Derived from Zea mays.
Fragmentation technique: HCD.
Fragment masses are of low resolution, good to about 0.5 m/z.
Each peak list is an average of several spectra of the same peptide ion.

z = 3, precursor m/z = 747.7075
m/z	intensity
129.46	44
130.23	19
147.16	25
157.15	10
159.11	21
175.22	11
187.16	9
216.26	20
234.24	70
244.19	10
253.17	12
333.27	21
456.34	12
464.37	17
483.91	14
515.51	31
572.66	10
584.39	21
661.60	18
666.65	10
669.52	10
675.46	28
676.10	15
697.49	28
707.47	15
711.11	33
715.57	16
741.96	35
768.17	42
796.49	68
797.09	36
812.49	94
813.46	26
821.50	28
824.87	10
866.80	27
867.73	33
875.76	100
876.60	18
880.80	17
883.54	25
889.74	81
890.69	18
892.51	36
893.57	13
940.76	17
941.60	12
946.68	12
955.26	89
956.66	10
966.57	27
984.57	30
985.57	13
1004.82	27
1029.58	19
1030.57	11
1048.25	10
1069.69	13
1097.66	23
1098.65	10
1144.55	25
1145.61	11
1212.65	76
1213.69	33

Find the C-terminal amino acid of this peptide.
Lysine, written K.

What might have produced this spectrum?
AIRDGAIDATIDHANGWMVSK
Assignment confidence: very strong
Also possible: none found

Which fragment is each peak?
b8 = 812.49 | b18++ = 955.26 | b17++ = 889.74 | b12 = 1212.65 | y2 = 234.24 | b16++ = 796.49 | b15++ = 768.17 | y8 = 892.51 | precursor-H2O+++ = 741.96 | b12 iso1 = 1213.69 | b14++ = 711.11 | y9++ = 515.51 | b10 = 984.57 | y7 = 821.50 | b13++ = 675.46 | b7 = 697.49 | b10-H2O = 966.57 | b19++ = 1004.82 | b8 iso1 = 813.46 | y1 = 147.16 | b9 = 883.54 | y10 = 1144.55 | b11 = 1097.66 | b6 = 584.39 | imm. W = 159.11 | y3 = 333.27 | y9 = 1029.58 | y4 = 464.37 | y13++ = 715.57 | y6 = 707.47 | b10-H2O++ = 483.91 | b10 iso1 = 985.57 | b4 = 456.34 | y9 iso1 = 1030.57 | y10 iso1 = 1145.61 | a2 = 157.15 | b20++ = 1048.25 | b11 iso1 = 1098.65

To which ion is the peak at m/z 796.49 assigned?
The peak at m/z 796.49 is b16++: the first 16 residues (AIRDGAIDATIDHANG), charge 2+.

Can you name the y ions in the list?
y1, y2, y3, y4, y6, y7, y8, y9, y10 and y13.